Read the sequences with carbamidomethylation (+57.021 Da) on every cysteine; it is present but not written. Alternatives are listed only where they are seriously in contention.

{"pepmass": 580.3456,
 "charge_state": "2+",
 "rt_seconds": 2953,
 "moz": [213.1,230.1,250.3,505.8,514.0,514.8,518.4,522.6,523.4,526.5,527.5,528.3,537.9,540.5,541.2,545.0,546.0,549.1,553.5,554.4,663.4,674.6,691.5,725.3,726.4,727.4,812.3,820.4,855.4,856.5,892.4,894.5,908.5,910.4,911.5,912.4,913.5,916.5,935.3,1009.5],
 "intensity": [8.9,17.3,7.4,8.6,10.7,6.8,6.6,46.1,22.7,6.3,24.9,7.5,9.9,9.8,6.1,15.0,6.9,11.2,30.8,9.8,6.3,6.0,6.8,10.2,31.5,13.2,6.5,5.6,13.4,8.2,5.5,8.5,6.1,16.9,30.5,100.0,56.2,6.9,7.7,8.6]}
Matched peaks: y2 +VK(+4.03) = 250.3; y6 = 726.4; y7 +E = 855.4; y8 +G = 912.4; y9^2+ +K(+4.03) = 522.6; b8 = 910.4; b9 +V = 1009.5; y8-18 = 894.5; b2-18 = 230.1; b8-18 = 892.4; y6 13C = 727.4; y7 13C = 856.5; y8 13C = 913.5
Putative peptide: DK(+4.03)GEYTLVVK(+4.03) 99%
Mods: a SILAC label on K2 and a SILAC label on K10
Elemental formula: C52H78[2H]8N12O17
Intensity explained: 53%
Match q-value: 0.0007
Protein: Filamin-A (FLNA, P21333)
Protein positions: 2622-2631
Precursor neutral mass: 1158.677 Da
Order not shown by the fragments: Y5-V8

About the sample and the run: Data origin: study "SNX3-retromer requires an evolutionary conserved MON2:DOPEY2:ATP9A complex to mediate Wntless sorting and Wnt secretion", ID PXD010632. Organism(s): Homo sapiens. The peptides come from proteins digested with trypsin. MS2 spectra: CID, acquired on LTQ Orbitrap Velos. Fragment m/z values are accurate only to about 0.5.